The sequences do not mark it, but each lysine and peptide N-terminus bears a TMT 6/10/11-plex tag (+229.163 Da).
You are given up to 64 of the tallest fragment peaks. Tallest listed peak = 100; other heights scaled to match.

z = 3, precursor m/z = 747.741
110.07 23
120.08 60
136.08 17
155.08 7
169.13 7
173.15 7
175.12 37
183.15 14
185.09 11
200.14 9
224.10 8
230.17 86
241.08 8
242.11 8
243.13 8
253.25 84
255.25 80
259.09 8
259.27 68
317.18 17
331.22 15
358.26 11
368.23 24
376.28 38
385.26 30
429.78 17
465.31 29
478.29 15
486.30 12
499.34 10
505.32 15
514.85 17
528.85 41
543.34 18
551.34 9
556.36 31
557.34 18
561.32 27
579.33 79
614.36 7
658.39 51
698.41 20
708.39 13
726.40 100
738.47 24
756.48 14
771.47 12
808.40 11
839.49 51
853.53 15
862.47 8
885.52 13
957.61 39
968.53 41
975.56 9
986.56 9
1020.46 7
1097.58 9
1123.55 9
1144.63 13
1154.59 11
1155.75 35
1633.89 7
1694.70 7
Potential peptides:
* TFTFLEEGTTNITATPIR, probability 99%
Modifications: only the fixed ones
Formula: C98[13C]4H162N23[15N]O32
Bond coverage: 16 of 17
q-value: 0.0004
Protein's organism: Pisum sativum
Stretches of unproven order: P16-I17
Matched peaks:
110.07 23 unassigned
120.08 60 F immonium
136.08 17 unassigned
155.08 7 unassigned
169.13 7 unassigned
173.15 7 unassigned
175.12 37 y1
183.15 14 unassigned
185.09 11 unassigned
200.14 9 unassigned
224.10 8 unassigned
230.17 86 whole tag
241.08 8 internal EE-H2O
242.11 8 unassigned
243.13 8 internal LE
253.25 84 unassigned
255.25 80 unassigned
259.09 8 internal EE
259.27 68 unassigned
317.18 17 unassigned
331.22 15 b1
358.26 11 unassigned
368.23 24 y3-NH3
376.28 38 unassigned
385.26 30 y3
429.78 17 unassigned
465.31 29 unassigned
478.29 15 b2
486.30 12 y4
499.34 10 unassigned
505.32 15 unassigned
514.85 17 unassigned
528.85 41 unassigned
543.34 18 unassigned
551.34 9 a3
556.36 31 unassigned
557.34 18 y5
561.32 27 b3-H2O
579.33 79 b3
614.36 7 unassigned
658.39 51 y6
698.41 20 a4
708.39 13 b4-H2O
726.40 100 b4
738.47 24 unassigned
756.48 14 unassigned
771.47 12 y7
808.40 11 unassigned
839.49 51 b5
853.53 15 unassigned
862.47 8 unassigned
885.52 13 y8
957.61 39 unassigned
968.53 41 b6
975.56 9 unassigned
986.56 9 y9
1020.46 7 unassigned
1097.58 9 b7
1123.55 9 unassigned
1144.63 13 y11
1154.59 11 b8
1155.75 35 unassigned
1633.89 7 unassigned
1694.70 7 unassigned

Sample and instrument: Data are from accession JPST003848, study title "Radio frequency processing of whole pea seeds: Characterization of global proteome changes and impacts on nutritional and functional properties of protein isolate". The biological source of the sample is Lathyrus oleraceus subsp. oleraceus. Sample conditions: material: seed protein isolate. The digesting enzyme was trypsin. The peptides were measured on Q Exactive.